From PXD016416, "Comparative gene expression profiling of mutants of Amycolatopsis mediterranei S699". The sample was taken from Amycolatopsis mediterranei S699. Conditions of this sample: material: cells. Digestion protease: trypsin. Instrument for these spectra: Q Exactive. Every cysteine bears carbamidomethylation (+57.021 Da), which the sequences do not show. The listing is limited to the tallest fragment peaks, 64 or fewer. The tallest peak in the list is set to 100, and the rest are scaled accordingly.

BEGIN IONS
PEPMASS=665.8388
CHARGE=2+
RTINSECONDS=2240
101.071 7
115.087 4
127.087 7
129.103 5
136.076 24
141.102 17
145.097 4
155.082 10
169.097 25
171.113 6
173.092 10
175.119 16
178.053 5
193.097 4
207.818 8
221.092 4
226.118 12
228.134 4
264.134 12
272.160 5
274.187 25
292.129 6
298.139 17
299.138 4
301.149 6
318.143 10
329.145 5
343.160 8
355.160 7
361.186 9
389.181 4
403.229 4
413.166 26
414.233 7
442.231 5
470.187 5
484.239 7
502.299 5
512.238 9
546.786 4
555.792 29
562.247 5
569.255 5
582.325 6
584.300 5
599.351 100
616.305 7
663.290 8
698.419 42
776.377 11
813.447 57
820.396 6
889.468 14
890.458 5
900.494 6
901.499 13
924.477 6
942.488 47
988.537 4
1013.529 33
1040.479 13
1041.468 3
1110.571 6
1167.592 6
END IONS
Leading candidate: YGPAEDVPVEVR (secure, 99%)
Modified residues: none; Monoisotopic mass: 1329.6565 Da; Backbone bonds with an ion: 11 of 11; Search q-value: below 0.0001; From protein: 5-deoxy-glucuronate isomerase (RAM_09550, A0A9R0NTK6); Position in protein: 119-130; Precursor neutral mass: 1329.663 Da
Annotation: y1 = 175.119, y2 = 274.187, y3 = 403.229, y4 = 502.299, y5 = 599.351, y6 = 698.419, y7 = 813.447, y8 = 942.488, y9 = 1013.529, y10 = 1110.571, y10²⁺ = 555.792, y11 = 1167.592, y11²⁺ = 584.300, b2 = 221.092, b3 = 318.143, b4 = 389.181, y5-NH3 = 582.325, y8-H2O = 924.477, y10-H2O²⁺ = 546.786, a2 = 193.097, a4 = 361.186, int(GP-CO) = 127.087, int(PA-CO) = 141.102, int(GP) = 155.082, int(PA) = 169.097, int(GPA) = 226.118, int(PAE) = 298.139, int(GPAE) = 355.160, int(PAED) = 413.166, int(PAEDV) = 512.238, immonium Y = 136.076
Apparently also in the isolation window: IGGDVLLTDENGK (2+, m/z 665.85): b2 = 171.113, b3 = 228.134, b4 = 343.160, b5 = 442.231, y5 = 562.247, y6 = 663.290, y7 = 776.377, y8 = 889.468